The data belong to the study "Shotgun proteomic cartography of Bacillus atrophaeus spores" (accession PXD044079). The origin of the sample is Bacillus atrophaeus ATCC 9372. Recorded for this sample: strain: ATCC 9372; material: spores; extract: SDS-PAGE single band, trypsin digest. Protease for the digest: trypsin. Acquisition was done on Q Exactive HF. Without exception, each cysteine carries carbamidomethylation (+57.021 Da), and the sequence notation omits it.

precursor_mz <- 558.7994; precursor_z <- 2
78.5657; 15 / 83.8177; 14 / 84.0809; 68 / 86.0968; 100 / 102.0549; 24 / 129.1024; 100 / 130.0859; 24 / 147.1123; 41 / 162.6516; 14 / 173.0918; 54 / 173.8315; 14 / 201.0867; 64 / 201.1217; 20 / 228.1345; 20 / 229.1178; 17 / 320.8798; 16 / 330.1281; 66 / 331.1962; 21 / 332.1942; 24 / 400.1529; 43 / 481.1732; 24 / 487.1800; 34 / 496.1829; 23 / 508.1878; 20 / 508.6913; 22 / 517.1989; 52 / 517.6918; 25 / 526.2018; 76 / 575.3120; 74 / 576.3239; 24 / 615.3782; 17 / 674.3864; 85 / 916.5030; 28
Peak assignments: 84.0809 = Imm-K-17, 86.0968 = Imm-L/I, 102.0549 = Imm-E, 129.1024 = y1-18, 130.0859 = y1-17, 147.1123 = y1, 173.0918 = a2, 201.0867 = b2, 228.1345 = internal-VQ, 330.1281 = b3, 332.1942 = y3, 575.3120 = y6, 674.3864 = y7, 916.5030 = y9
Likeliest peptide: AEEIVGSVQGK
Estimated confidence: 99%
Formula: C47H81N13O18; Calculated mass: 1115.5823 Da; Intensity explained: 61%; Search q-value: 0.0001; Protein match: ATP phosphoribosyltransferase regulatory subunit (hisZ, A0ABN3ZGF4); Protein positions: 227-237; Protein's organism: Bacillus atrophaeus; Order not shown by the fragments: A1-E2, G6-V8, Q9-G10